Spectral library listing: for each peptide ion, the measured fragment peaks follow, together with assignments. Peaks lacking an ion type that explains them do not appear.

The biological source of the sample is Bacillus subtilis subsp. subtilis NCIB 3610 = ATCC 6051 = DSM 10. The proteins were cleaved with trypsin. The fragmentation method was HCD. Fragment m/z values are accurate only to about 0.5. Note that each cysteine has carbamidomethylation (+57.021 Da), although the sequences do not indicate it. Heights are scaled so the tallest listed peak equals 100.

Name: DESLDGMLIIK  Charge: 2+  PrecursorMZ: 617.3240
245.1:100 (b2)
217.1:88 (a2)
789.3:84 (y7)
989.5:61 (y9)
314.1:55 (b3-H2O)
486.4:46 (y4)
373.2:45 (y3)
674.3:39 (y6)
599.2:37 (b6-H2O)
332.1:35 (b3)
260.1:32 (y2)
417.1:29 (a4)
902.5:27 (y8)
990.7:24 (y9 M+1)
304.1:21 (a3)
790.5:20 (y7 M+1)
675.4:18 (y6 M+1)
589.2:12 (a6)
427.1:11 (b4-H2O)
243.1:11 (y2-NH3)
730.1:9 (b7-H2O)
903.5:8 (y8 M+1)
Chance of being right: 0.99

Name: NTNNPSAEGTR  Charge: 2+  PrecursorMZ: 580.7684
717.3:100 (y7)
945.4:29 (y9)
216.1:26 (b2)
831.3:22 (y8)
718.3:22 (y7 M+1)
444.1:17 (b4)
572.0:14 (precursor-H2O²⁺)
359.4:14 (y7²⁺)
333.2:14 (y3)
620.2:14 (y6)
462.2:14 (y4)
416.5:9 (y8²⁺)
533.2:9 (y5)
427.1:8 (b4-NH3)
946.4:7 (y9 M+1)
541.2:7 (b5)
313.1:7 (b3-NH3)
426.2:6 (b4-H2O)
832.4:6 (y8 M+1)
330.1:6 (b3)
312.0:4 (b3-H2O)
699.2:3 (b7)
524.2:3 (b5-NH3)
534.3:3 (y5 M+1)
Chance of being right: 0.99

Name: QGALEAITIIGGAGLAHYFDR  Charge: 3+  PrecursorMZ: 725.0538
582.6:100 (y11²⁺)
1163.5:95 (y11)
746.2:93 (y14²⁺)
638.8:76 (y12²⁺)
802.8:64 (y15²⁺)
257.2:59 (b3)
838.4:59 (y16²⁺)
808.3:55 (y6)
482.2:54 (b5-NH3)
695.8:53 (y13²⁺)
353.2:53 (b4-NH3)
240.1:41 (b3-NH3)
978.4:39 (y8)
902.9:36 (y17²⁺)
1106.5:33 (y10)
737.2:32 (y5)
600.2:30 (y4)
1107.5:28 (y10 M+1)
369.1:25 (y5²⁺)
766.3:25 (b8-H2O)
437.2:23 (y3)
483.2:22 (b5-NH3 M+1)
665.2:20 (b7-H2O)
481.1:20 (b5-H2O)
489.9:19 (y8²⁺)
Chance of being right: 0.99

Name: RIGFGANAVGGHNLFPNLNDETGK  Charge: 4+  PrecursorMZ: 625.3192
682.8:100 (b14²⁺)
663.4:65 (y6)
987.4:55 (y9)
602.2:52 (b6)
716.3:44 (b7)
776.3:41 (y7)
862.2:39 (b17²⁺)
787.4:39 (b8)
750.3:36 (y13²⁺)
305.2:36 (y3)
756.3:32 (b15²⁺)
569.3:32 (b12²⁺)
394.2:30 (b8²⁺)
549.2:30 (y5)
531.2:29 (b5)
358.9:27 (b7²⁺)
434.2:27 (y4)
788.3:24 (b8 M+1)
Chance of being right: 0.99